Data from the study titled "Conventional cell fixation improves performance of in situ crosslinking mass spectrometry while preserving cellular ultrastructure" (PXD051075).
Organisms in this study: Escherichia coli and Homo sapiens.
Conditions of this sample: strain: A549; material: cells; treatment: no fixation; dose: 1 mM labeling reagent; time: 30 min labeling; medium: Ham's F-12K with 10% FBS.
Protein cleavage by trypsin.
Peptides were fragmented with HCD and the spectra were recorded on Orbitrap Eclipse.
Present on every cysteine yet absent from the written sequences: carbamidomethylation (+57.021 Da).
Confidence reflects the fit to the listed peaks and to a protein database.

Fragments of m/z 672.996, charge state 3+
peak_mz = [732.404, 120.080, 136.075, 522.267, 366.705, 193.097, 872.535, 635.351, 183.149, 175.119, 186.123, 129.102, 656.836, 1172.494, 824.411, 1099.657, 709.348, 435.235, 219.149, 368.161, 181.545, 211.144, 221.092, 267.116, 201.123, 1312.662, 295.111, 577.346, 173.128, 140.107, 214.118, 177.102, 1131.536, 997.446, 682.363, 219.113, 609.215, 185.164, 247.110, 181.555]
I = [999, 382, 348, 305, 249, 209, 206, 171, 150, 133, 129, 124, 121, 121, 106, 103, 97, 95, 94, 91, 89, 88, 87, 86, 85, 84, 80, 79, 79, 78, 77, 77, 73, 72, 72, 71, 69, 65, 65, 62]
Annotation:
175.12: y(1)
435.24: y(3)
522.27: y(4)
635.35: y(5)
732.40: y(6)
366.71: y(6)++
295.11: b(2)
1172.49: b(11)
267.12: a(2)
173.13: int(VT-CO)
183.15: int(IP-CO)
193.10: int(YG-CO)
201.12: int(VT)
211.14: int(IP)
221.09: int(YG)
136.08: Imm-Y
Potential peptides: {"YMIGVTYGGDDIPLSPYR": "strong"}
Elemental formula: C92H137N21O28S
Theoretical neutral mass: 2015.9663 Da
Share of listed intensity explained: 57%
Backbone bonds with an ion: 7 of 17
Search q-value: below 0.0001
Source protein: Filamin-B (FLNB, O75369)
Location: 1588-1605
Species: Homo sapiens
Measured neutral mass: 2015.966 Da